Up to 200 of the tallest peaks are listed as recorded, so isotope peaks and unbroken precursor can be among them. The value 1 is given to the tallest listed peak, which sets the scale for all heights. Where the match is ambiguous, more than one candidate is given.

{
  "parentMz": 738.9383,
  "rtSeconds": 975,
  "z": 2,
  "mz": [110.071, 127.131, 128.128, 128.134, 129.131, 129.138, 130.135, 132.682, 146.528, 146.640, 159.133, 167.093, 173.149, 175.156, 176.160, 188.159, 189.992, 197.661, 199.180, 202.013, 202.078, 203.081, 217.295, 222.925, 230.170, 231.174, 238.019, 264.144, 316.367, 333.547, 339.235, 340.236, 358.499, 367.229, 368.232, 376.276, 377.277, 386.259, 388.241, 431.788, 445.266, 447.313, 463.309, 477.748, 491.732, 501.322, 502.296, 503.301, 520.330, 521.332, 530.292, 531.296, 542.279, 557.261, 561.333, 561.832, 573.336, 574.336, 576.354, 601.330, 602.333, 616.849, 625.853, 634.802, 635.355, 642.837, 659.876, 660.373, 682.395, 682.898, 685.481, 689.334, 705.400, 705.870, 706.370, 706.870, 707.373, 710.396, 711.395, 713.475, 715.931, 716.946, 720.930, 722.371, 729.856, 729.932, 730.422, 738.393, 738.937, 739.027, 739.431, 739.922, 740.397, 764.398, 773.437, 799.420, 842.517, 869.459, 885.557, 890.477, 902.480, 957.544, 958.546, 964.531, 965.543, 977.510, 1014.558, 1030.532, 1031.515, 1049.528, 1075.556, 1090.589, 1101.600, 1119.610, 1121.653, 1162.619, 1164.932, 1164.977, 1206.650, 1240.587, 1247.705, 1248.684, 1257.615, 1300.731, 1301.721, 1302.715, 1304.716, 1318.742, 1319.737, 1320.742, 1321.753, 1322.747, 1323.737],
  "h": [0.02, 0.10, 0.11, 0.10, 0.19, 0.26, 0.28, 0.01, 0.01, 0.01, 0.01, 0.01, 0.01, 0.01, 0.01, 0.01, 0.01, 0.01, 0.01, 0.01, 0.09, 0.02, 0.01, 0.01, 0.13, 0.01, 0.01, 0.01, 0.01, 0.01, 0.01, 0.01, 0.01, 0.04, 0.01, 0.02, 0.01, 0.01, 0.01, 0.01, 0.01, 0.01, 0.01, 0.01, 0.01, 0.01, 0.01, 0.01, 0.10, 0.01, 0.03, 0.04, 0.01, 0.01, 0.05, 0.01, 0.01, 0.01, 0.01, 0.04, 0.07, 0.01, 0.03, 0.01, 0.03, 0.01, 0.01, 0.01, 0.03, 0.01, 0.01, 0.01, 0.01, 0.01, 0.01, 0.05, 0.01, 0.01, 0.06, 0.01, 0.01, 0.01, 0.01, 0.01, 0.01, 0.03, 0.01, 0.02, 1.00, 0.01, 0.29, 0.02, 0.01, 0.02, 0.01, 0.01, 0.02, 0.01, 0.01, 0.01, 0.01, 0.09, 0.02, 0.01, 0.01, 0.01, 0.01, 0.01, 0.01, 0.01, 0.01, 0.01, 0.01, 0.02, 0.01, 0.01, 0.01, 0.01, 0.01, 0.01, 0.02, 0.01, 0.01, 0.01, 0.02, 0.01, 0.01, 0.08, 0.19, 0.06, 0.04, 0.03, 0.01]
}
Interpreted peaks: 376.276 is y1 | 463.309 is y2 | 520.330 is y3 | 635.355 is y4 | 764.398 is y5 | 1121.653 is y6 | 561.333 is y6++ | 625.853 is y7++ | 682.395 is y8++ | 713.475 is b4 | 842.517 is b5 | 957.544 is b6 | 1014.558 is b7 | 1101.600 is b8 | 503.301 is y3-NH3 | 616.849 is y7-H2O++ | 199.180 is a2 | 685.481 is a4 | 729.932 is parent-H2O++ | 730.422 is parent-NH3++ | 738.937 is parent++ | 602.333 is K(+229.16)ED internal | 230.170 is tag ion | 127.131 is reporter ion | 128.128 is reporter ion | 128.134 is reporter ion | 129.131 is reporter ion | 129.138 is reporter ion | 130.135 is reporter ion | 231.174 is tag ion isotope | 377.277 is y1 isotope | 521.332 is y3 isotope | 561.832 is y6++ isotope | 682.898 is y8++ isotope | 958.546 is b6 isotope
Best candidate: LLEK(+229.16)EDGSK(+229.16)
Chance of being right: 99%
Theoretical neutral mass: 1475.8601 Da; Error: +1.3 ppm; Order not fixed by the main ion series: none

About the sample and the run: The analysed material came from Chryseobacterium sp. P567. Recorded for this sample: strain: WX1; material: cells; time: 24 h; medium: doxycycline degradation medium. The peptides come from proteins digested with trypsin. Note that the data were acquired on Orbitrap Exploris 480 with HCD fragmentation.